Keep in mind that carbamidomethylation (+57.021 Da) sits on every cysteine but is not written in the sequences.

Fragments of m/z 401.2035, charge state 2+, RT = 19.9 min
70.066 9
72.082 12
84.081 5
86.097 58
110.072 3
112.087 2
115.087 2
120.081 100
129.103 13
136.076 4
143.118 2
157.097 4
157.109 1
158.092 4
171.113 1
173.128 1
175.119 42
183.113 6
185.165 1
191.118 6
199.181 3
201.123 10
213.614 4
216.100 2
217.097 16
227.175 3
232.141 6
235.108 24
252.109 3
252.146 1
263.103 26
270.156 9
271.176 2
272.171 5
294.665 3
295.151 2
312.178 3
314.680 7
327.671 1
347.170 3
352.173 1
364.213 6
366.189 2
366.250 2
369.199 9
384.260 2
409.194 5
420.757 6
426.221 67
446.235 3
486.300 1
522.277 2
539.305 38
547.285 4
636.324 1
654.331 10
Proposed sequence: FDIGGHR [0.99]
Mods: none; Molecular formula: C35H52N12O10; Theoretical neutral mass: 800.3929 Da; Precursor mass error: -0.6 ppm; Explained intensity: 73%; Observed mass: 800.392 Da
Fragment assignments: y1 (175.119), y2 (312.178), y3 (369.199), y4 (426.221), y4 2+ (213.614), y5 (539.305), y5 2+ (270.156), y6 (654.331), y6 2+ (327.671), b2 (263.103), y1-H2O (157.109), y1-NH3 (158.092), y2-NH3 (295.151), y3-NH3 (352.173), y4-NH3 (409.194), y5-NH3 (522.277), y6-H2O (636.324), a2 (235.108), IG-CO internal (143.118), IG internal (171.113), GGH internal (252.109), immonium L/I (86.097), immonium H (110.072), immonium R-NH3 (112.087), immonium F (120.081)

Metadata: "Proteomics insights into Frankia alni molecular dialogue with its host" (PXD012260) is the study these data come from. Sample organism: Frankia alni ACN14a. Recorded for this sample: strain: ACN14a. Enzymatic digestion was performed using trypsin. The spectra were recorded on Q Exactive.